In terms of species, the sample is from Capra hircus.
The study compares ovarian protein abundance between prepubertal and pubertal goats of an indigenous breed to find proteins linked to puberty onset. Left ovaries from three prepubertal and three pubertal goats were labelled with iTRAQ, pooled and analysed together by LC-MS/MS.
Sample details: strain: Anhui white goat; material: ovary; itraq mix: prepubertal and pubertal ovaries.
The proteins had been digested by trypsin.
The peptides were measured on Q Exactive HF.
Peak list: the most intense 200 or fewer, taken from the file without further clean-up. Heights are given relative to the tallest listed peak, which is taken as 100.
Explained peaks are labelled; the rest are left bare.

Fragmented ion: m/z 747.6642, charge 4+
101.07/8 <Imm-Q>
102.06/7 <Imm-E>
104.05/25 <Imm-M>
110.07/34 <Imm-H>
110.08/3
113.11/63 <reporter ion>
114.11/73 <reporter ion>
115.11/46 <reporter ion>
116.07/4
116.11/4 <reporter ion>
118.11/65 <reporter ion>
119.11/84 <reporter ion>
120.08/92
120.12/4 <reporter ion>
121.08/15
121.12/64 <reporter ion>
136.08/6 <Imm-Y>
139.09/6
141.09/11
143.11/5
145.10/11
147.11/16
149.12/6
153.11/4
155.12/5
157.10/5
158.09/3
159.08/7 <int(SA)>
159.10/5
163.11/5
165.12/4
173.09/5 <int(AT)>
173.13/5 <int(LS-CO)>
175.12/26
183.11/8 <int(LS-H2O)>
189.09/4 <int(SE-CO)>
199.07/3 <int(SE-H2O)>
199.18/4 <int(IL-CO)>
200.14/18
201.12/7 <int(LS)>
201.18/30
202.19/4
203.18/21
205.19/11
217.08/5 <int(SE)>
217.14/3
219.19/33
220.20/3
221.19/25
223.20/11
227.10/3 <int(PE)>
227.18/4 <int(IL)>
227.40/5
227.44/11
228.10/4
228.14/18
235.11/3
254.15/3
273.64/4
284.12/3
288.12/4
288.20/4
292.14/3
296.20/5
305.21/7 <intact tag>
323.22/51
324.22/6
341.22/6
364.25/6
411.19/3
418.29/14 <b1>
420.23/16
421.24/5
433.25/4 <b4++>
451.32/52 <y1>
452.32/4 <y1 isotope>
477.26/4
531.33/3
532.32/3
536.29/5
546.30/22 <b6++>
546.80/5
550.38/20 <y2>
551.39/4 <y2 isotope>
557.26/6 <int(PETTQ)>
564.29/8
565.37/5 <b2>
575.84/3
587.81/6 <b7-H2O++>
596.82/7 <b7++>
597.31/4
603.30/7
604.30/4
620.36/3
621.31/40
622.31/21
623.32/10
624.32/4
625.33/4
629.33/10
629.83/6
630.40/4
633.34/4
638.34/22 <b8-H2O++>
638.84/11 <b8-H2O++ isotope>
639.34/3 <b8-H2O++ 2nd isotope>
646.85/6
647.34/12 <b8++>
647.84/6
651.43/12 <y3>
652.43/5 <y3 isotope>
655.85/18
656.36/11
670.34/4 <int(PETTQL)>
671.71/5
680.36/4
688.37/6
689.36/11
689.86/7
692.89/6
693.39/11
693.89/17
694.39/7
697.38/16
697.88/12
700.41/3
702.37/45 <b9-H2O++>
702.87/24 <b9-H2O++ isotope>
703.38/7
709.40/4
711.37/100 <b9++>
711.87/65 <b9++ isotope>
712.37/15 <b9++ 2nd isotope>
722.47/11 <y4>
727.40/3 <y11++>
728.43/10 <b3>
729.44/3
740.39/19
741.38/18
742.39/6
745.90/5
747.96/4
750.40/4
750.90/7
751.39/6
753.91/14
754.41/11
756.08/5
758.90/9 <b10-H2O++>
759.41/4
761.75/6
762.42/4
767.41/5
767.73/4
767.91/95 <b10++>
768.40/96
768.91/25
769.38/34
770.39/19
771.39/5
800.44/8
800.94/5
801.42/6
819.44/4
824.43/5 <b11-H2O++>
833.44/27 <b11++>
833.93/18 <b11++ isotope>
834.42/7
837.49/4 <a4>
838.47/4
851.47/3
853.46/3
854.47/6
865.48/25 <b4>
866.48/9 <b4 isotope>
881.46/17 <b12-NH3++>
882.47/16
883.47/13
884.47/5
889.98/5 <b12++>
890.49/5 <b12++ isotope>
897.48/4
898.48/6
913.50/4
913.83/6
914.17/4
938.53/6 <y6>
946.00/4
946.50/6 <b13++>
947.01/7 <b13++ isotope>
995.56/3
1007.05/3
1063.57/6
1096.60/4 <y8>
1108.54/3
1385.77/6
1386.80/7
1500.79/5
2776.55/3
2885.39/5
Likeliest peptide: [iTRAQ8plex]-IFYHPETTQLMILSASEATVK[iTRAQ8plex] (99%)
Modifications: an iTRAQ 8-plex tag on the N-terminus and an iTRAQ 8-plex tag on K21
Formula: C122[13C]14H219N31[15N]2O39S
Mass error: -0.7 ppm
Intensity explained: 49%
Backbone bonds with an ion: 17 of 20
Neutral mass: 2986.628 Da
Residues the ladder does not order: P5-E6, S14-A15, S16-E17